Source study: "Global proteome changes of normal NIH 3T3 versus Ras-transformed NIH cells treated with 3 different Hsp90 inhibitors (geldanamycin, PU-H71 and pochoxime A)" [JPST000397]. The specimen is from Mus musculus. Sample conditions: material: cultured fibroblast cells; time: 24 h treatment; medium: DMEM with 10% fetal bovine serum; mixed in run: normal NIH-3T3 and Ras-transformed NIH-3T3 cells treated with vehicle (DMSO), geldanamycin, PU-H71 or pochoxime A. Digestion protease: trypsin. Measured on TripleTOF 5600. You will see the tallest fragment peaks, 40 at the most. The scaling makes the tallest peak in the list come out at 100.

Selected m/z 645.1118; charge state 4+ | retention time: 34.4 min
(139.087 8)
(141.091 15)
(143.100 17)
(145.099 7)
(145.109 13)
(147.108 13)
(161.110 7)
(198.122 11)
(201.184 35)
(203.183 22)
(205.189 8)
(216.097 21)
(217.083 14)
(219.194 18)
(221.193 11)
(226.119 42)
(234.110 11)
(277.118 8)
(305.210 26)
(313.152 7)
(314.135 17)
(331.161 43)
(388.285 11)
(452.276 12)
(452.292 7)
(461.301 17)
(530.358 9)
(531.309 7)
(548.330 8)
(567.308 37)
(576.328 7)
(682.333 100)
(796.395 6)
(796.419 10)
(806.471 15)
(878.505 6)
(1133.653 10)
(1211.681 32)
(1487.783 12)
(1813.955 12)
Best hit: [iTRAQ8plex]-FDDPK[iTRAQ8plex]FEVIDK[iTRAQ8plex]PQS, probability 99%
Mods: an iTRAQ 8-plex tag on the N-terminus, an iTRAQ 8-plex tag on K5 and an iTRAQ 8-plex tag on K11
Chemical formula: C97[13C]21H185N26[15N]3O34
Error: -2.8 ppm
Explained intensity: 62%
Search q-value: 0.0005
From protein: ATP synthase peripheral stalk subunit F6, mitochondrial (Atp5pf, P97450)
Residues: 95-108
Species: Mus musculus
Precursor neutral mass: 2576.418 Da
Order not fixed by the main ion series: P4-K5, F6-E7, V8-I9, D10-K11, Q13-S14
Fragment annotation: y2 (234.110) | y3 (331.161) | y5 (878.505) | b1 (452.276) | b2 (567.308) | b3 (682.333) | b5 (1211.681) | b7 (1487.783) | y2-H2O (216.097) | y2-NH3 (217.083) | y3-H2O (313.152) | y3-NH3 (314.135) | int. PQ-CO (198.122) | int. PQ (226.119) | int. FE (277.118) | int. PK[iTRAQ8plex] (530.358) | int. DK[iTRAQ8plex] (548.330) | int. PK[iTRAQ8plex]FE (806.471) | whole tag (305.210)